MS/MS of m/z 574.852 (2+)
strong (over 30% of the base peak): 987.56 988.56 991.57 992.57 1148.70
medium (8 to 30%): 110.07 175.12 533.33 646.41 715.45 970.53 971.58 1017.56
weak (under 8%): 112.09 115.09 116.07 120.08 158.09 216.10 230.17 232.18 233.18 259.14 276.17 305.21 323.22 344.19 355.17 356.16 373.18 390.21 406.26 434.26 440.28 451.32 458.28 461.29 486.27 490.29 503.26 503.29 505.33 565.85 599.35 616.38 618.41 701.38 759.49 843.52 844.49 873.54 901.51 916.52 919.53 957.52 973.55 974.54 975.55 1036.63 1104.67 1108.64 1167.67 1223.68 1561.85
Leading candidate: [+304.2071]-EVIINTR (99%)
Mods: a TMTpro tag on the N-terminus | Molecular formula: C44[13C]7H90N12[15N]2O15 | Explained intensity: 38% | Protein's organism: Rattus norvegicus | Observed mass: 1147.689 Da
Annotated peaks:
y1	175.12
y2	276.17
y3	390.21
y4	503.29
y5	616.38
y6	715.45
b1	434.26
b2	533.33
b3	646.41
b4	759.49
b5	873.54
y1-NH3	158.09
y2-NH3	259.14
y3-NH3	373.18
y4-NH3	486.27
y5-NH3	599.35
a1	406.26
a2	505.33
a3	618.41
precursor-H2O²⁺	565.85
precursor	1148.70
R-NH3 immonium	112.09
intact tag	305.21

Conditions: The sample analysed here came from Rattus norvegicus. The sample: material: hippocampus; time: aged (70 weeks old at start); tmt mix: ethanol gavage and water gavage rats; fraction: 23. Cleavage enzyme: trypsin. MS instrument: Q Exactive HF.